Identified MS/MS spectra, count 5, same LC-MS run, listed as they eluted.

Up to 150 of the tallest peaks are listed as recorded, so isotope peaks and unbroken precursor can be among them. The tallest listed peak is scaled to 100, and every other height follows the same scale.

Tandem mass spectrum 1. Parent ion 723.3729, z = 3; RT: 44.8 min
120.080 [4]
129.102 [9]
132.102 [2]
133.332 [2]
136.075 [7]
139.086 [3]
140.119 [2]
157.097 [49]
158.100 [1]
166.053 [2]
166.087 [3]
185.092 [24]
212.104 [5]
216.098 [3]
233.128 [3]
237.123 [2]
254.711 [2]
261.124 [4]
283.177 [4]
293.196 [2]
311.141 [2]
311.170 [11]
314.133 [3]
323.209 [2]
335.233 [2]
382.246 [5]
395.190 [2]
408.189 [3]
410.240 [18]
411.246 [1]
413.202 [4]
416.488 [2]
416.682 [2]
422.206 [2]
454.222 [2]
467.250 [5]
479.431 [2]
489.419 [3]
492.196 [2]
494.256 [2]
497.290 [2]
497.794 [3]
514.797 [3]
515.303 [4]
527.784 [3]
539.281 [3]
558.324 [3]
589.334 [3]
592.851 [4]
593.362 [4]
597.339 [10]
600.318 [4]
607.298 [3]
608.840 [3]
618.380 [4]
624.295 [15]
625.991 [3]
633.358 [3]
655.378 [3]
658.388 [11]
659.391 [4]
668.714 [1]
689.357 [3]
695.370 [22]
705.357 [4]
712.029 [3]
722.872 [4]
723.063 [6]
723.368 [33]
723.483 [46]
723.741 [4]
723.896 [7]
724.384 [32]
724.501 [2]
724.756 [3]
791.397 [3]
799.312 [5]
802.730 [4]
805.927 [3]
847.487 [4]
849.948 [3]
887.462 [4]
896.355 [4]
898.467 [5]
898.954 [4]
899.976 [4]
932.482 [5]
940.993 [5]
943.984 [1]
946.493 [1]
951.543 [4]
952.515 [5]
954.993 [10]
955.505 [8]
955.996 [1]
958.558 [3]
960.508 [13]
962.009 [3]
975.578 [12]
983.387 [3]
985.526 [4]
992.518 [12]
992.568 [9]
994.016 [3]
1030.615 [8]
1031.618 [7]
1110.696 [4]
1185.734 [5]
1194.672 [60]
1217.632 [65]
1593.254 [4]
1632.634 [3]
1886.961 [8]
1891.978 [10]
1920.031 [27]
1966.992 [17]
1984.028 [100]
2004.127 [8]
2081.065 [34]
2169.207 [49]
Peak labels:
1984.03 → y17+
157.10 → a2+
2081.07 → y18+
723.37 → prec+++
1920.03 → y17-CH4SO+
185.09 → b2+
1966.99 → y17-NH3+
960.51 → y17-CH4SO++
975.58 → y9+
992.52 → y17++
1886.96 → y16+
136.08 → immonium Y
799.31 → int. PNYM[+15.9949]YN
1185.73 → y11+
847.49 → y8+
593.36 → y11++
983.39 → b8+
633.36 → y6+
958.56 → y9-NH3+
158.10 → a2+ isotope
943.98 → y16++
Suggested sequence: SPPNYM[+15.9949]YNPIKTLKTNTIG, probable, 90%
Mods: oxidation on M6
Formula: C97H154N24O30S
Mass error: -0.7 ppm
Precursor neutral mass: 2167.097 Da

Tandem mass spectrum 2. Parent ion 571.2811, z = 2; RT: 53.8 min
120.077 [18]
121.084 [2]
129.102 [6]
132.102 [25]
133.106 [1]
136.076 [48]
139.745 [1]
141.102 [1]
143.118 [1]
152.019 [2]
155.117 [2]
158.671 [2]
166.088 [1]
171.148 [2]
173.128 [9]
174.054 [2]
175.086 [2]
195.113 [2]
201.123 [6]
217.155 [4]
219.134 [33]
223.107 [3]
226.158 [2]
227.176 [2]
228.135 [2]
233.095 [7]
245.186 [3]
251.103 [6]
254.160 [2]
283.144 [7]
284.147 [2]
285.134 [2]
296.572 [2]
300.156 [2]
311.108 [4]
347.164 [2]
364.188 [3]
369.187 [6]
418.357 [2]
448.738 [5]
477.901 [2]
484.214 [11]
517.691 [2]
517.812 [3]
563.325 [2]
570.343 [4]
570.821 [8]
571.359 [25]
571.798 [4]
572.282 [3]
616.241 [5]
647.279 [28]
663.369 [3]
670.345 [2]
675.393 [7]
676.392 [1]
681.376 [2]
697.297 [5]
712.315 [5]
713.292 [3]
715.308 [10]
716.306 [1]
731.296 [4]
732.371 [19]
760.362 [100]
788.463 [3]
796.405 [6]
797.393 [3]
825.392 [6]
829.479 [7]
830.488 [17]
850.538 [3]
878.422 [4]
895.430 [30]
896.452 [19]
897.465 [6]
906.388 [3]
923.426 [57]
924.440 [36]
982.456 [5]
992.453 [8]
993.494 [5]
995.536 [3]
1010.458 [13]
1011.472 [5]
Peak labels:
760.36 → b6+
923.43 → b7+
136.08 → immonium Y
219.13 → y2+
895.43 → a7+
647.28 → b5+
132.10 → y1+
732.37 → a6+
1010.46 → b8+
484.21 → b4+
992.45 → b8-H2O+
251.10 → int. YS
369.19 → b3+
201.12 → y2-H2O+
982.46 → a8+
223.11 → int. YS-CO
364.19 → y3-H2O+
254.16 → b2+
133.11 → y1+ isotope
Suggested sequence: RPDDYLYSL, secure, 99%
Mods: none
Formula: C52H76N12O17
Mass error: +2.2 ppm
Precursor neutral mass: 1140.548 Da

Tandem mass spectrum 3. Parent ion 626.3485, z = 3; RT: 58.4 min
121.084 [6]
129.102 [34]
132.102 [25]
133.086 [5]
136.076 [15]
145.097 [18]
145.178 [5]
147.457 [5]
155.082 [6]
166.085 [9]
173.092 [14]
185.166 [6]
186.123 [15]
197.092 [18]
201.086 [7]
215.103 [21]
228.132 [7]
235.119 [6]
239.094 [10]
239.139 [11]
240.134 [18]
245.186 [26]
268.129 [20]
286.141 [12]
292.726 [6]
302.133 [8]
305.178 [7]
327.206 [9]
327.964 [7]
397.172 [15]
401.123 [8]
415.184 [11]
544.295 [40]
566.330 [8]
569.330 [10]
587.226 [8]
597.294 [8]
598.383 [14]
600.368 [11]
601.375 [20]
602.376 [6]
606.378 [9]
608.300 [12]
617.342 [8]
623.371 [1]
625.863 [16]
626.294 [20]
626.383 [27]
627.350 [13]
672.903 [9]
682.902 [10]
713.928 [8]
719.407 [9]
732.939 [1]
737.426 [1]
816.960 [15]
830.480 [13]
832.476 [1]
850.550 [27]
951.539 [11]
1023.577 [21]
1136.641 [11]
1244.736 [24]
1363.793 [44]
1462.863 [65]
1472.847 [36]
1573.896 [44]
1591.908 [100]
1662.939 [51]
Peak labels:
1591.91 → y14+
1462.86 → y13+
1662.94 → y15+
1363.79 → y12+
1573.90 → y14-H2O+
1023.58 → y9+
215.10 → b2+
268.13 → b3-H2O+
197.09 → b2-H2O+
145.10 → int. TA-CO
136.08 → immonium Y
397.17 → b4-H2O+
186.12 → int. GK
173.09 → int. TA
286.14 → b3+
415.18 → b4+
597.29 → y5+
617.34 → y11-NH3++
302.13 → int. TAE
305.18 → y3+
201.09 → int. AE
228.13 → int. LN
155.08 → int. TA-H2O
Suggested sequence: [+42.0106]-ATAEVLNIGKKLYEGKT, probable, 90%
Mods: acetylation on the N-terminus
Formula: C84H141N21O27
Mass error: -3.7 ppm
Precursor neutral mass: 1876.024 Da

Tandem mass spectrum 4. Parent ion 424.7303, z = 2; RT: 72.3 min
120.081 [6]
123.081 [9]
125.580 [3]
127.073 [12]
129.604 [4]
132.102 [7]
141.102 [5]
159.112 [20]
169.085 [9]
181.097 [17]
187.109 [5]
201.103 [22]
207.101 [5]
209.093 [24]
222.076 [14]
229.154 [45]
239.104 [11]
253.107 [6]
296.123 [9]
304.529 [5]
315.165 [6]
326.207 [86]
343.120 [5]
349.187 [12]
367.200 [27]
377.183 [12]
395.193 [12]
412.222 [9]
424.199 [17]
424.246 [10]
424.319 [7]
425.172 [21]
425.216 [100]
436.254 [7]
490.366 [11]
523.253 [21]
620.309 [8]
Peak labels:
326.21 → y3+
229.15 → y2+
367.20 → a4+
209.09 → b2+
523.25 → b5+
159.11 → int. SV-CO
181.10 → a2+
377.18 → b4-H2O+
395.19 → b4+
412.22 → int. PSVQ
296.12 → b3+
620.31 → b6+
132.10 → y1+
436.25 → y4-H2O+
315.17 → int. SVQ
187.11 → int. SV
Suggested sequence: [-17.0265]-QPSVQPPL, secure, 99%
Mods: cyclisation to pyroglutamate on the N-terminus
Formula: C39H61N9O12
Mass error: +2.4 ppm
Precursor neutral mass: 847.446 Da

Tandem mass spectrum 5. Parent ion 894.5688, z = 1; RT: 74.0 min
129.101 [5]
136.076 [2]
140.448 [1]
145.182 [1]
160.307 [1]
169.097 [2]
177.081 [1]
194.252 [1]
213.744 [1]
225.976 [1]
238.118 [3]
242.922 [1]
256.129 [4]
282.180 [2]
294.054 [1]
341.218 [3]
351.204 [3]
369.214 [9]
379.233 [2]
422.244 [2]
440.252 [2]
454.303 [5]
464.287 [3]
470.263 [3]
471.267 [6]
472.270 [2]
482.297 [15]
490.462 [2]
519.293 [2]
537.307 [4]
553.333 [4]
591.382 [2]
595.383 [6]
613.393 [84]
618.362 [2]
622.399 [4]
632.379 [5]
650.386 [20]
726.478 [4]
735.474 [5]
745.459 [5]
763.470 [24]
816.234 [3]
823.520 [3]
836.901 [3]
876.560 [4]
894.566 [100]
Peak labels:
894.57 → prec+
613.39 → y6+
763.47 → b8+
650.39 → b7+
482.30 → int. PGTLL
369.21 → int. LPGT
595.38 → y6-H2O+
632.38 → b7-H2O+
745.46 → b8-H2O+
735.47 → a8+
726.48 → y7+
256.13 → int. PGT
876.56 → prec-H2O+
537.31 → b6+
823.52 → y8+
238.12 → int. PGT-H2O
519.29 → b6-H2O+
282.18 → b3+
379.23 → b4+
169.10 → b2+
Suggested sequence: APLPGTLLL, secure, 99%
Mods: none
Formula: C43H75N9O11
Mass error: +3.3 ppm
Precursor neutral mass: 893.562 Da

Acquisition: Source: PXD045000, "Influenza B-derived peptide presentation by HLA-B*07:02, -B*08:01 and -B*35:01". Sample species: Homo sapiens. Sample conditions: strain: C1R.B*07:02; material: B-lymphoblastoid cells; genotype: transfected with HLA-B*07:02; treatment: uninfected; extract: HLA class I peptides immunopurified with W6/32 antibody; fraction: pool 3. The peptides were measured without protease digestion. Spectra were acquired on Q Exactive.